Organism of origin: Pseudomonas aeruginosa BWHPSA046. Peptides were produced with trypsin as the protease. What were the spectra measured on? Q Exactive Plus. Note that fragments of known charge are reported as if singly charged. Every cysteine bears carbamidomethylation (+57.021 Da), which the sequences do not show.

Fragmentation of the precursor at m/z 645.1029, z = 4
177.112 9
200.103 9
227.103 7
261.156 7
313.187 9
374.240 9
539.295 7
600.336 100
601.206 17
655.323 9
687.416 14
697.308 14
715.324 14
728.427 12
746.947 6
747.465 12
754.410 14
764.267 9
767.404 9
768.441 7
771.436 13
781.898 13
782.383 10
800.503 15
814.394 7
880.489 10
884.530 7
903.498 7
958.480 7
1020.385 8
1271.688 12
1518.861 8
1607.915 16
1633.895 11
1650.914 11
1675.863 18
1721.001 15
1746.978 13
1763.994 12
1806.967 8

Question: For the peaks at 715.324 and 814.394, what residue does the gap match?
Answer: Observed 99.070, residue mass 99.068, matched to valine (V).

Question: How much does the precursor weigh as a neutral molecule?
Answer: Subtract 1.00728 from the m/z and multiply the result by 4: 2576.382 Da.

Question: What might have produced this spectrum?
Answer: QAIGSEEVIDVRPADLIK[Carbamyl]PELNK (very likely, 90%)

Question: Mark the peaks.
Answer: 261.156 (y2), 374.240 (y3), 600.336 (y5), 771.436 (y6), 884.530 (y7), 768.441 (y13++), 1650.914 (y14), 1763.994 (y15), 200.103 (b2), 313.187 (b3), 715.324 (b7), 814.394 (b8), 1806.967 (b17), 754.410 (y6-NH3), 1518.861 (y13-NH3), 1633.895 (y14-NH3), 1746.978 (y15-NH3), 697.308 (b7-H2O), 781.898 (b15-H2O++), 782.383 (b15-NH3++), 1675.863 (b16-H2O), 227.103 (internal-PE)

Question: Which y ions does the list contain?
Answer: y2, y3, y5, y6, y7, y13, y14 and y15.